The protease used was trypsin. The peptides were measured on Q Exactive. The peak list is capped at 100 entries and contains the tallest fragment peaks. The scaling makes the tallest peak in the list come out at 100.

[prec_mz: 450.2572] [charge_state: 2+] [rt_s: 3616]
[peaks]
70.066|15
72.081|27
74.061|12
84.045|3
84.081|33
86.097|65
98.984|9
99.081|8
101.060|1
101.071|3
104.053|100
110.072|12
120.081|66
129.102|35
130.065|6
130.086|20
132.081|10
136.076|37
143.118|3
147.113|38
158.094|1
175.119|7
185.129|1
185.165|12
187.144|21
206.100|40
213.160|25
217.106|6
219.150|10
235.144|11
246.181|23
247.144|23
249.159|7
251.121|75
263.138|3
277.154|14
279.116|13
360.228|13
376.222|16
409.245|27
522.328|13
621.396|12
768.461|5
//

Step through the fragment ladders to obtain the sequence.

In neutral form, the 2+ precursor at m/z 450.2572 has a mass of 898.500 Da.

y series, C-terminal residue first, counted from water plus a proton (19.018):
y1 147.113: +128.095 = K
y2 246.181: +99.068 = V
y3 409.245: +163.064 = Y
y4 522.328: +113.083 = L/I
y5 621.396: +99.068 = V
y6 768.461: +147.065 = F
What remains between the final y ion and the whole peptide (MH+)? 131.05 = M

So the match is MFVIYVK, and its mass works out to 898.499 Da. These steps cannot tell L from I.

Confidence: very strong
Assignments:
* 104.053 = immonium M
* 251.121 = a2
* 120.081 = immonium F
* 86.097 = immonium L/I
* 147.113 = y1
* 136.076 = immonium Y
* 129.102 = y1-H2O
* 84.081 = immonium K-NH3
* 72.081 = immonium V
* 409.245 = y3
* 213.160 = int. VI
* 246.181 = y2
* 247.144 = int. FV
* 130.086 = y1-NH3
* 376.222 = y6-NH3++
* 277.154 = int. IY
* 279.116 = b2
* 360.228 = int. FVI
* 522.328 = y4
* 621.396 = y5
* 185.165 = int. VI-CO
* 235.144 = int. YV-CO
* 219.150 = int. FV-CO
* 249.159 = int. IY-CO
* 768.461 = y6
* 263.138 = int. YV